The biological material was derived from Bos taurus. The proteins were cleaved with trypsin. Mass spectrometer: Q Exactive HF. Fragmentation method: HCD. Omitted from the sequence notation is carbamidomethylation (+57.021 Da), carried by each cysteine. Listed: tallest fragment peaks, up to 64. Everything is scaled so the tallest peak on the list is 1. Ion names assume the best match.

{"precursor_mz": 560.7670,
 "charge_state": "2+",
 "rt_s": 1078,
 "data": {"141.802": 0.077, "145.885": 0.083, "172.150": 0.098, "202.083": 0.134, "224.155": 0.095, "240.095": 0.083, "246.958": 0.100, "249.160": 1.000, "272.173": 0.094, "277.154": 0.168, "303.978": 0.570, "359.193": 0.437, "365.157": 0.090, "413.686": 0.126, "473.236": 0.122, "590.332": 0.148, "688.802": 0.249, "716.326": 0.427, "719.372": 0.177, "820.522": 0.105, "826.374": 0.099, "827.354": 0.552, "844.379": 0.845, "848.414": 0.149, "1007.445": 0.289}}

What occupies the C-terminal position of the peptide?
Residue: lysine (K).

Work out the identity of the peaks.
359.193: y(3); 473.236: y(4); 716.326: y(6); 844.379: y(7); 1007.445: y(8); 277.154: b(2); 826.374: y(7)-H2O; 827.354: y(7)-NH3; 413.686: y(7)-H2O(2+); 249.160: a(2)

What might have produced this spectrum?
1. LYQDQNPDK (0.99)

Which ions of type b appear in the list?
b2.

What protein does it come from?
Guanine nucleotide-binding protein subunit alpha-14 (GNA14, P38408), residues 308 to 316.